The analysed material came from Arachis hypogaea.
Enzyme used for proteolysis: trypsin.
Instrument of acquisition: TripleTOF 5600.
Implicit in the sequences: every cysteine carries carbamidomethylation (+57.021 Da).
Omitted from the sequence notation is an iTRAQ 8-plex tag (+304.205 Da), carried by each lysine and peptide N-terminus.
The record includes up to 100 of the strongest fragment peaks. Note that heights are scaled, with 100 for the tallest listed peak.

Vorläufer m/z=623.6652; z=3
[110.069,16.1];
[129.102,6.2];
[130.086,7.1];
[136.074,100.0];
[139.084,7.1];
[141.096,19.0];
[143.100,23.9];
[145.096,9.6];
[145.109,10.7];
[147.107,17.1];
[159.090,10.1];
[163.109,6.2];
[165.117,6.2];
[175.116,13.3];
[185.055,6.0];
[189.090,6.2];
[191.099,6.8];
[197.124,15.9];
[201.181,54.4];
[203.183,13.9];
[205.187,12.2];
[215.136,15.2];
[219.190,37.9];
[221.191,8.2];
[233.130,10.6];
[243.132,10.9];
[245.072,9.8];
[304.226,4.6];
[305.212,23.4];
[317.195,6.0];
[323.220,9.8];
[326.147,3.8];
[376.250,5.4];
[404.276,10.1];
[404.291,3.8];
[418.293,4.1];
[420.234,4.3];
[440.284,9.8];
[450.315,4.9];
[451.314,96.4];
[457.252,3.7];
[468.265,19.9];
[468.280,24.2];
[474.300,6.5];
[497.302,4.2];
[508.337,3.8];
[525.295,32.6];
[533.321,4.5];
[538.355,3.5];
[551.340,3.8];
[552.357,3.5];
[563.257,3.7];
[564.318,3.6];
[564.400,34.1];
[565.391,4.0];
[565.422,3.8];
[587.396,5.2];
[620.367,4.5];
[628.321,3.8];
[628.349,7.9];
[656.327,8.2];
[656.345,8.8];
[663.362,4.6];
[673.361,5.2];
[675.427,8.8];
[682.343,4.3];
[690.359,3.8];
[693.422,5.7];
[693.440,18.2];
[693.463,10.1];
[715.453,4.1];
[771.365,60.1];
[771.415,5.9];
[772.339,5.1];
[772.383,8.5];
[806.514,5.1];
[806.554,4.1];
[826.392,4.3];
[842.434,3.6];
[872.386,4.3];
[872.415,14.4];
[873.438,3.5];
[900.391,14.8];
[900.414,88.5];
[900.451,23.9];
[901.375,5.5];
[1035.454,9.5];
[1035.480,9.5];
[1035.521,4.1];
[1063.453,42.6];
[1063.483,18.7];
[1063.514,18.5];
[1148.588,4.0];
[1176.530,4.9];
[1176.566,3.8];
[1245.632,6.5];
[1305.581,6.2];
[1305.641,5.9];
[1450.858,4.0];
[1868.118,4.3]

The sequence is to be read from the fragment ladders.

In neutral form, the 3+ precursor at m/z 623.6652 has a mass of 1867.974 Da.

y ions: C-terminus first, starting mass water plus a proton (19.018):
y1 451.314: +432.296 = K(+304.21)
y2 564.400: +113.086 = L/I
y3 693.440: +129.040 = E
y4 806.514: +113.074 = L/I
MH+ - last y ion: 1062.47 = a gap (residues unknown)

b ions, from the N-terminus, starting at a proton (1.007):
b1 468.280: +467.273 = Y with the terminal +304.21
b2 525.295: +57.015 = G
b3 656.345: +131.050 = M
b4 771.365: +115.020 = D
b5 900.414: +129.049 = E
b6 1063.483: +163.069 = Y
b7 1176.566: +113.083 = L/I
Spacing between the final b ion and MH+ minus water: 674.40 = a gap (residues unknown)

The sequence assigned to this spectrum is YGMDEYLEIK, and its computed mass is 1867.985 Da. The ladders do not distinguish L from I.

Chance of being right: 99%
Ion assignments:
imm(Y)	136.07
internal-LE	243.13
intact tag	305.21
a1	440.28
y1	451.31
b1	468.28
a2	497.30
b2	525.30
y2	564.40
a3	628.35
b3	656.35
y3-H2O	675.43
y3	693.44
b4	771.37
y4	806.51
a5	872.42
b5	900.41
a6	1035.48
b6	1063.48
b7	1176.57
b8	1305.58